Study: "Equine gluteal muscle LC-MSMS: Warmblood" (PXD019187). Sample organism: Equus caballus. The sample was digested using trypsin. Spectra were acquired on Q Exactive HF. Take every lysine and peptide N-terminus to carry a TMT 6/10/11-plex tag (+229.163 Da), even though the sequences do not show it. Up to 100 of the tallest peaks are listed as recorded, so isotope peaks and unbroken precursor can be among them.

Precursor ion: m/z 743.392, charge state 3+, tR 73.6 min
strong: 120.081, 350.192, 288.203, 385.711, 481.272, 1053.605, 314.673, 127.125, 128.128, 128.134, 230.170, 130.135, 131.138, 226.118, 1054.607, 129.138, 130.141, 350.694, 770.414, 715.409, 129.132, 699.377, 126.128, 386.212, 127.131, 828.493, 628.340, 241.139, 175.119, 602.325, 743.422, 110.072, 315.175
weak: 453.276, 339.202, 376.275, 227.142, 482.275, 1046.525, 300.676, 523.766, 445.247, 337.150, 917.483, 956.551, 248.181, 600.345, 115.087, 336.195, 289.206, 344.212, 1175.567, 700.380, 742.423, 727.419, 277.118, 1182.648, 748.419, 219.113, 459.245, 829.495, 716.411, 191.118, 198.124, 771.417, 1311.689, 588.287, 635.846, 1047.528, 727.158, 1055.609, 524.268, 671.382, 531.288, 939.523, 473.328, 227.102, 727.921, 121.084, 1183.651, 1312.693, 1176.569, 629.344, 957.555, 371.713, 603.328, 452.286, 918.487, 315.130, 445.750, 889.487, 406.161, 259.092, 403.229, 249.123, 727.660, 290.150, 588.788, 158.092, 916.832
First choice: GGHFAAFEEPQLLAQDIR
Confidence in the match: near certain, 99%
Modified residues: only the fixed ones | Chemical formula: C98[13C]4H155N26[15N]O29 | From protein: Epoxide hydrolase 1 (EPHX1, A0A9L0TSG4)
Fragment ions:
ion	m/z
immonium H	110.07
immonium F	120.08
immonium F M+1	121.08
reporter ion	126.13
reporter ion	127.13
reporter ion	127.13
reporter ion	128.13
reporter ion	128.13
reporter ion	129.13
reporter ion	129.14
reporter ion	130.14
reporter ion	130.14
reporter ion	131.14
y1-NH3+	158.09
y1+	175.12
int(FA-CO)	191.12
int(PQ-CO)	198.12
int(FA)	219.11
int(PQ)	226.12
int(EP)	227.10
whole tag	230.17
b3++	241.14
int(FE-CO)	249.12
int(EE)	259.09
int(FE)	277.12
y2+	288.20
y2+ M+1	289.21
int(FAA)	290.15
b4++	314.67
int(AQD)	315.13
b4++ M+1	315.18
int(PQL)	339.20
b2+	344.21
b5++	350.19
b5++ M+1	350.69
b6++	385.71
b6++ M+1	386.21
y3+	403.23
int(FEE)	406.16
int(PQLL)	452.29
a3+	453.28
b7++	459.25
b3+	481.27
b3+ M+1	482.28
b8++	523.77
b8++ M+1	524.27
y4+	531.29
b9++	588.29
b9++ M+1	588.79
a4+	600.35
y5+	602.33
y5+ M+1	603.33
b4+	628.34
b4+ M+1	629.34
a5+	671.38
b5+	699.38
b5+ M+1	700.38
y6+	715.41
y6+ M+1	716.41
a6+	742.42
b6+	770.41
b6+ M+1	771.42
y7+	828.49
y7+ M+1	829.50
a7+	889.49
b7+	917.48
b7+ M+1	918.49
y8-NH3+	939.52
y8+	956.55
y8+ M+1	957.56
b8+	1046.53
b8+ M+1	1047.53
y9+	1053.61
y9+ M+1	1054.61
y9+ M+2	1055.61
b9+	1175.57
b9+ M+1	1176.57
y10+	1182.65
y10+ M+1	1183.65
y11+	1311.69
y11+ M+1	1312.69